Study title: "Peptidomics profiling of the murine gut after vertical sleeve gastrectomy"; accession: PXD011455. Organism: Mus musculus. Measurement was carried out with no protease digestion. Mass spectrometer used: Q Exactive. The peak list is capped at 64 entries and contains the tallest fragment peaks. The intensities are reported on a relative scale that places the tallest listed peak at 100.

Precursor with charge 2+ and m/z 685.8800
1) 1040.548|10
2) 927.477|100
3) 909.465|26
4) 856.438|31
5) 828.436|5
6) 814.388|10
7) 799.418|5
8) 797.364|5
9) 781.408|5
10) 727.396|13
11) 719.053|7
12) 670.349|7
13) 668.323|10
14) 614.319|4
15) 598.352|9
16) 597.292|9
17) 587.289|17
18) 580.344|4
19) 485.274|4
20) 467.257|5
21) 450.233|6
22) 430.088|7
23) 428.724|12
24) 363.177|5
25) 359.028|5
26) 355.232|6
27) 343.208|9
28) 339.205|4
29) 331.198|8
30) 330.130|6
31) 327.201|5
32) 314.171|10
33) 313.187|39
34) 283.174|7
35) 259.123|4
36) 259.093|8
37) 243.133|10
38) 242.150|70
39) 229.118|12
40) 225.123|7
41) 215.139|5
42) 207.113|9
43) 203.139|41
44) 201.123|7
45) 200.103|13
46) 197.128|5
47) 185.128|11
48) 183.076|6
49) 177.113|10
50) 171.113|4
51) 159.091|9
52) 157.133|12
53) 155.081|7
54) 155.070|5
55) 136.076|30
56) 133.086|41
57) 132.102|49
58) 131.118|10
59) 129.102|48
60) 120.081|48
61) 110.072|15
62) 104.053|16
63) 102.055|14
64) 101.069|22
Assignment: IQLGSVEEAIQAL, secure, 99%
Matched intensity: 49%
Bonds covered: 9 of 12
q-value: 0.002
Species: Mus musculus
Order not shown by the fragments: I1-Q2, G4-V6
Peak identities: imm(Q) (101.07), imm(E) (102.06), y1 (132.10), y2-H2O (185.13), y2 (203.14), b2-NH3 (225.12), b2 (242.15), y3-H2O (313.19), y3-NH3 (314.17), int EEA (330.13), y3 (331.20), b3 (355.23), b6-H2O (580.34), b6 (598.35), b7 (727.40), b8 (856.44), b9-H2O (909.47), b9 (927.48), b10 (1040.55)